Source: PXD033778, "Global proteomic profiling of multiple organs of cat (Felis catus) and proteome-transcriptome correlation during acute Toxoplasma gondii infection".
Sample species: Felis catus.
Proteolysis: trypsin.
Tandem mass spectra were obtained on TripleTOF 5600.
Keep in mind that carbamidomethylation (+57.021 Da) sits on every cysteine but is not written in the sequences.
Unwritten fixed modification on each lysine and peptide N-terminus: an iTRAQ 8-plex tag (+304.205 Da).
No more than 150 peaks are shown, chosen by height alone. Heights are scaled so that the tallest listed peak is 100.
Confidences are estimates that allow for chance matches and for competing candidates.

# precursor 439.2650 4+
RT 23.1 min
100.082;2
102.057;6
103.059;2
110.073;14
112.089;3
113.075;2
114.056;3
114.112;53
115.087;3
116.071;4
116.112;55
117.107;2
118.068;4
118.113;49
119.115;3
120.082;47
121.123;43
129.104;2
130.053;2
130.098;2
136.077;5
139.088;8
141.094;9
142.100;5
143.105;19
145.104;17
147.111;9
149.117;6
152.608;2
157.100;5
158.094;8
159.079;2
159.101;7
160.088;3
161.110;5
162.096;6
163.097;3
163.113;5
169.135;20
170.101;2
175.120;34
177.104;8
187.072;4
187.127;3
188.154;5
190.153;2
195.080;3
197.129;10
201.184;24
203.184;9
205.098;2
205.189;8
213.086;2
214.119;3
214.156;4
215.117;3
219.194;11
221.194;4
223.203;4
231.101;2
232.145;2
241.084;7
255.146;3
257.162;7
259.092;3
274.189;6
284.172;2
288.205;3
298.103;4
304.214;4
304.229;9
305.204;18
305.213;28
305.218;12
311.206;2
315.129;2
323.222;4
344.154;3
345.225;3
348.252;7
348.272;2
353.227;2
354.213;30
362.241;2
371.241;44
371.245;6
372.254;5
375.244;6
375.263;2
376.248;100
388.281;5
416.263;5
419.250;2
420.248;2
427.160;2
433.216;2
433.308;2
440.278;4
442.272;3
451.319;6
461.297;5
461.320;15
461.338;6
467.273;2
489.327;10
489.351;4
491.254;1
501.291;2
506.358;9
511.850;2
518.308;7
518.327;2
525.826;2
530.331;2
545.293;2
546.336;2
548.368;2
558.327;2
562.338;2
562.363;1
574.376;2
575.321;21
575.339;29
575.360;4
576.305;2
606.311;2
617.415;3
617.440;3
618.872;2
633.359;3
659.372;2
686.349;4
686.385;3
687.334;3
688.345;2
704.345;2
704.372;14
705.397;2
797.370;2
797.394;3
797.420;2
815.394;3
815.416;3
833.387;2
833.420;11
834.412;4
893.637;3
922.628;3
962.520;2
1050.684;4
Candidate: ALKEEGFPVR, probability 0.99
Calculated mass: 1753.0348 Da
Precursor error: -2.2 ppm
Explained intensity: 53%
Cleavages seen: 9 of 9
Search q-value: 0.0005
Protein match: PROP1-like PPR domain-containing protein (LRPPRC, A0ABI7XU63)
Protein positions: 429-438
Species: Felis catus
Measured neutral mass: 1753.031 Da
Matched peaks: 376.248: b1; 116.112: reporter; 114.112: reporter; 118.113: reporter; 371.241: y3; 121.123: reporter; 175.120: y1; 354.213: y3-NH3; 305.213: whole tag; 575.321: y5; 169.135: internal PV-CO; 461.320: b3++; 704.372: y6; 833.420: y7; 197.129: internal PV; 489.327: b2; 177.104: internal GF-CO; 158.094: y1-NH3; 348.252: a1; 257.162: y2-NH3; 518.308: y4; 274.189: y2; 461.338: a2; 1050.684: b4; 686.349: y6-H2O; 187.072: internal EG; 815.394: y7-H2O; 893.637: a3; 259.092: internal EE; 119.115: reporter; 687.334: y6-NH3; 633.359: y8++; 353.227: y3-H2O; 205.098: internal GF; 501.291: y4-NH3; 618.872: b6++; 117.107: reporter